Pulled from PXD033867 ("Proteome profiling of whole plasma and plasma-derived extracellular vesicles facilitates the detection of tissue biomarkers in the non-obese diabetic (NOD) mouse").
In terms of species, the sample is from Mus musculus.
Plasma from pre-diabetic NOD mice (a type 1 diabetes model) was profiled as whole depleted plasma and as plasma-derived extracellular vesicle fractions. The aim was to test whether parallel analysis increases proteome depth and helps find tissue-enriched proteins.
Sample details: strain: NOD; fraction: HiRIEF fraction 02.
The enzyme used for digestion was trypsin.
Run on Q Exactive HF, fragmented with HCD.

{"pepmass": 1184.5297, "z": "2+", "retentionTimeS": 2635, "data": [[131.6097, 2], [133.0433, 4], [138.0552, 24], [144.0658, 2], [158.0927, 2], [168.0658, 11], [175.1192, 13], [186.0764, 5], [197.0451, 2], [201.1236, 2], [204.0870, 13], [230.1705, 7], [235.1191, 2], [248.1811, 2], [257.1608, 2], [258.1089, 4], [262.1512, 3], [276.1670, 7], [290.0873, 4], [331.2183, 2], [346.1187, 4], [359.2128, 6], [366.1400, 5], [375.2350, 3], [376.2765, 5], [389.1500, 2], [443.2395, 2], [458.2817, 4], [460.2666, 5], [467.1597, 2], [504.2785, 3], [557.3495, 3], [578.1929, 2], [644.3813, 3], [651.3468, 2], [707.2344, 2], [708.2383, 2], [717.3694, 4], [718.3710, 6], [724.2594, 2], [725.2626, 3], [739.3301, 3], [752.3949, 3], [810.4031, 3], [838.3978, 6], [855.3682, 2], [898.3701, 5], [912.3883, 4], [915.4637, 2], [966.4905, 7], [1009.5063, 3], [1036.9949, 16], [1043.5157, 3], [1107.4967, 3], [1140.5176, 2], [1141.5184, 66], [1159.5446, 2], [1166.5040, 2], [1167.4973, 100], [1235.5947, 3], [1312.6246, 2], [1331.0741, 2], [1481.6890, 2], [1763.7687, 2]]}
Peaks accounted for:
  175.1192 y1+ +R
  262.1512 y2+ +S
  375.2350 y3+ +L
  504.2785 y4+ +E
  651.3468 y5+ +F
  752.3949 y6+ +T
  915.4637 y7+ +Y
  1043.5157 y8+ +Q
  158.0927 y1-NH3+
  1141.5184 y9-NH3+
  1312.6246 y11-CH4SO+
  133.0433 C(cam) immonium
  230.1705 intact tag
Best match: [TMT6plex]-C[Carbamidomethyl]GQSTTQAM[Oxidation]DQYTFELSR (0.85)
Formula: C95[13C]4H155N26[15N]O36S2
Monoisotopic mass: 2367.0674 Da
Precursor mass error: -9.5 ppm
Explained intensity: 26%
Protein match: Vitamin D-binding protein (Gc, P21614)
Residues: 335-352
Organism: Mus musculus
Observed mass: 2367.045 Da
Peptide ends: one end was not made by the enzyme